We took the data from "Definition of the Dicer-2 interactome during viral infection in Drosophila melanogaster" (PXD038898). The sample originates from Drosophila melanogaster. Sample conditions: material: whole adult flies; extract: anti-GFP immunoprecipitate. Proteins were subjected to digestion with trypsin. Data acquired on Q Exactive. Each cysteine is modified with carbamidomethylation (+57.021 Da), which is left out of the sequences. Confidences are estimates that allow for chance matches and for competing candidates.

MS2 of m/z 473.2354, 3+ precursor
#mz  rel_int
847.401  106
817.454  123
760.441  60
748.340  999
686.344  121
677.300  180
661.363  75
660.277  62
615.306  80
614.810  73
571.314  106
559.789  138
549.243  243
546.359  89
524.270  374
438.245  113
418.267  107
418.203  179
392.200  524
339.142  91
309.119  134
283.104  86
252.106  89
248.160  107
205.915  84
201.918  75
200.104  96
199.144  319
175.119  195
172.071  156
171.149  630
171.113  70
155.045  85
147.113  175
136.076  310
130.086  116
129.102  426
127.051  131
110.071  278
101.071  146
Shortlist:
- GNQAGDDDVKAVTK (confident, 99%)
Modifications: none
Formula: C57H96N18O24
Calculated mass: 1416.6845 Da
Error: -0.1 ppm
Intensity explained: 30%
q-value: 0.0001
Order not shown by the fragments: G1-N2, G5-D6, D7-V9, A11-V12
Peak annotations:
* 101.071 = immonium Q
* 129.102 = y1-H2O
* 130.086 = y1-NH3
* 147.113 = y1
* 155.045 = b2-NH3
* 172.071 = b2
* 248.160 = y2
* 283.104 = b3-NH3
* 418.267 = y4
* 438.245 = y8 2+
* 524.270 = y10 2+
* 546.359 = y5
* 559.789 = y11 2+
* 614.810 = y12-H2O 2+
* 615.306 = y12-NH3 2+